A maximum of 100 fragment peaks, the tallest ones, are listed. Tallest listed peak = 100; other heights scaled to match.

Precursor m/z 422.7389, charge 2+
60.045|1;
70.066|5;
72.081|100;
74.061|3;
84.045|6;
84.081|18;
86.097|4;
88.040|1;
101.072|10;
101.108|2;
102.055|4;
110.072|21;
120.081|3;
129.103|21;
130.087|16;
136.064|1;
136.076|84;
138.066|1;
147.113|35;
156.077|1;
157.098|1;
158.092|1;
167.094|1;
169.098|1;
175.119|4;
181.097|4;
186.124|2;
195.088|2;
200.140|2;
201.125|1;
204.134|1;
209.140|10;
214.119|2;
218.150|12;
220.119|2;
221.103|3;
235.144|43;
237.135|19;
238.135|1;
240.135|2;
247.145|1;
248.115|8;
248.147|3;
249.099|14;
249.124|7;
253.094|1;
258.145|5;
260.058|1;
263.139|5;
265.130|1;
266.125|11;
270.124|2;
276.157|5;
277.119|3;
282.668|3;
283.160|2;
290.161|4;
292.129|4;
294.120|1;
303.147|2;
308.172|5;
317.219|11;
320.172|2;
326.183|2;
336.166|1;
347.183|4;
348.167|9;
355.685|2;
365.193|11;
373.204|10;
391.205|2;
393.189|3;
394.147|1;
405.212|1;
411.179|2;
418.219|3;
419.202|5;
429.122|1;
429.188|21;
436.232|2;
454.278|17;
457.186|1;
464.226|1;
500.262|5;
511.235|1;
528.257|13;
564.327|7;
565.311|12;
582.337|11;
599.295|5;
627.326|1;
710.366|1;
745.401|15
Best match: VYQHVAK (almost certain, 99%)
Calculated monoisotopic mass: 843.4603 Da; Precursor error: +3.5 ppm; Backbone bonds with an ion: 6 of 6; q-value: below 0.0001; From protein: Vitellogenin-6 (vit-6, P18948); Observed mass: 843.463 Da
Peak identities: 72.081 is immonium V; 84.045 is immonium Q-NH3; 84.081 is immonium K-NH3; 101.072 is immonium Q; 101.108 is immonium K; 110.072 is immonium H; 129.103 is y1-H2O; 130.087 is y1-NH3; 136.076 is immonium Y; 147.113 is y1; 200.140 is y2-H2O; 201.125 is y2-NH3; 209.140 is int(HV-CO); 218.150 is y2; 235.144 is a2; 237.135 is int(HV); 263.139 is b2; 266.125 is int(QH); 283.160 is y5-NH3++; 292.129 is int(YQ); 308.172 is int(HVA); 317.219 is y3; 365.193 is int(QHV); 373.204 is y6++; 429.188 is int(YQH); 436.232 is int(QHVA); 454.278 is y4; 500.262 is a4; 511.235 is b4-NH3; 528.257 is b4; 565.311 is y5-NH3; 582.337 is y5; 627.326 is b5; 745.401 is y6

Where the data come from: The study covers Caenorhabditis elegans and Homo sapiens. Proteolytic enzyme: trypsin. MS2 spectra: HCD, acquired on Q Exactive HF.